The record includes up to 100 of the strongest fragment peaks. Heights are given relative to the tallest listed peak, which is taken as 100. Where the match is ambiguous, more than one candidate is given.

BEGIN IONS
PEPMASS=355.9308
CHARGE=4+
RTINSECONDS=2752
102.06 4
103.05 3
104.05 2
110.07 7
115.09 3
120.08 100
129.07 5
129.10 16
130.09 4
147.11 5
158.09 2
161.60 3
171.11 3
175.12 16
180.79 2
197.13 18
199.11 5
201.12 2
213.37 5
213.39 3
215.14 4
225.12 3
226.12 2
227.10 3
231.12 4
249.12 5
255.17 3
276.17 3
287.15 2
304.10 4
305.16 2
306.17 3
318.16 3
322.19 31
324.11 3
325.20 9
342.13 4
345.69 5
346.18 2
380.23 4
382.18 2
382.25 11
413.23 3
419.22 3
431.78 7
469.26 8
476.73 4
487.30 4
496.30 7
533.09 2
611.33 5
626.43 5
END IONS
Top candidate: FKHPTPEDFFR [near certain, 99%]
Calculated mass: 1419.6935 Da
Bond coverage: 7 of 10
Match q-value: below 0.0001
Neutral mass: 1419.694 Da
Order taken from the database: F1-K2, P4-T5, P6-E7
Annotation: 120.08: immonium F, 322.19: y2, 175.12: y1, 469.26: y3, 110.07: immonium H, 611.33: b5, 345.69: b6-H2O 2+, 199.11: internal PT, 102.06: immonium E, 342.13: internal PED, 476.73: b8 2+, 227.10: internal PE, 161.60: y2 2+, 171.11: internal PT-CO, 413.23: b3, 318.16: b8 3+, 419.22: b7 2+, 276.17: b2, 306.17: b5 2+, 346.18: b6-NH3 2+, 305.16: y2-NH3, 158.09: y1-NH3

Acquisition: Sample from Maribacter sp. MAR_2009_72. Conditions of this sample: strain: MAR_2009_72 (DSM 29384); material: cells; medium: HaHa_100V with 0.3 g/L casamino acids; treatment: galactose; dose: 2 g/L; time: harvest at OD600 0.25. Peptides were generated by digestion with trypsin. Mass spectrometer: Q Exactive HF. Fragmentation method: HCD.